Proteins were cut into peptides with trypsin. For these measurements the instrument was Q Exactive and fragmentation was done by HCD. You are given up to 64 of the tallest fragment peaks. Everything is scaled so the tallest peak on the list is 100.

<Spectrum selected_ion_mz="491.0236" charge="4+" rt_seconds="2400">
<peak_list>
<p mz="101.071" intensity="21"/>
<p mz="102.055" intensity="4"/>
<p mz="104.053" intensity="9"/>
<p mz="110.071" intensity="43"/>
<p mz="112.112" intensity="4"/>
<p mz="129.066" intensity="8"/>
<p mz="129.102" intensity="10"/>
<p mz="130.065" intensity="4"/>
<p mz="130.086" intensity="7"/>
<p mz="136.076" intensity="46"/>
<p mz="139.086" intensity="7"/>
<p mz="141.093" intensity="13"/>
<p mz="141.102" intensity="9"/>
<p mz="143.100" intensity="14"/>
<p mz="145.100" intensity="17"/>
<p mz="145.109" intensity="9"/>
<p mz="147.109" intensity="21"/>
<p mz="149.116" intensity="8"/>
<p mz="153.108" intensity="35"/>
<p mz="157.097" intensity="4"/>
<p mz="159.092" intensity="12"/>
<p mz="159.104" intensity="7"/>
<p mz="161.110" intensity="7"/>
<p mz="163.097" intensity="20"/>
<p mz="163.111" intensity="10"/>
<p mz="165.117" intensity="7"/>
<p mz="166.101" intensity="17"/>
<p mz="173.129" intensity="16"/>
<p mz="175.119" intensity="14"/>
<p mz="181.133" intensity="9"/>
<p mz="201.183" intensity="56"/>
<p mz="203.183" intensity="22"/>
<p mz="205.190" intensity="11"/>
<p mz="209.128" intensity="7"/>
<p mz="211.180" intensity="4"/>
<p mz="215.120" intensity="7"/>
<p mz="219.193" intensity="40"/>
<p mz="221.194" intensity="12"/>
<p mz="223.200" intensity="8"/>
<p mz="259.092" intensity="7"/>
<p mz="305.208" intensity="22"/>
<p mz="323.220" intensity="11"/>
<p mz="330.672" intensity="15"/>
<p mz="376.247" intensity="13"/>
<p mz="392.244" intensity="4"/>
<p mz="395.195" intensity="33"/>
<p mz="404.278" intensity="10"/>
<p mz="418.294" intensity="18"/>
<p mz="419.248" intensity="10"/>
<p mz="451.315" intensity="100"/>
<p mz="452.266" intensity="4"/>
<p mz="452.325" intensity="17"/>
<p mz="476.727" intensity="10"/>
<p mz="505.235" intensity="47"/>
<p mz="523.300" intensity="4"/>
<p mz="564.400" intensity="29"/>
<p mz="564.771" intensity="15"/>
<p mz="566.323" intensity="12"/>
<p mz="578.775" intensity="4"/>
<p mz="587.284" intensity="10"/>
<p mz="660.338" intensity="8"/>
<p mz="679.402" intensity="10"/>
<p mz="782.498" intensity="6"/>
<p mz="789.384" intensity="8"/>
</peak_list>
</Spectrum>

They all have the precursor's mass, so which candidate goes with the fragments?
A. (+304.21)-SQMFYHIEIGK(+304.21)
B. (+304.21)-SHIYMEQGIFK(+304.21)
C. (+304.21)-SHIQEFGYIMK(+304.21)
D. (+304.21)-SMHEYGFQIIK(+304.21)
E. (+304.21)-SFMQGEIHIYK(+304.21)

It's D: (+304.21)-SMHEYGFQIIK(+304.21). The matched b and y ions number 2 for A, 2 for B, 2 for C, 10 for D and 2 for E.

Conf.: almost certain
Peaks accounted for:
| m/z | ion |
|---|---|
| 101.071 | Imm-Q |
| 102.055 | Imm-E |
| 104.053 | Imm-M |
| 110.071 | Imm-H |
| 136.076 | Imm-Y |
| 330.672 | b3++ |
| 392.244 | b1+ |
| 395.195 | b4++ |
| 451.315 | y1+ |
| 476.727 | b5++ |
| 505.235 | b6++ |
| 564.400 | y2+ |
| 578.775 | b7++ |
| 660.338 | b3+ |
| 789.384 | b4+ |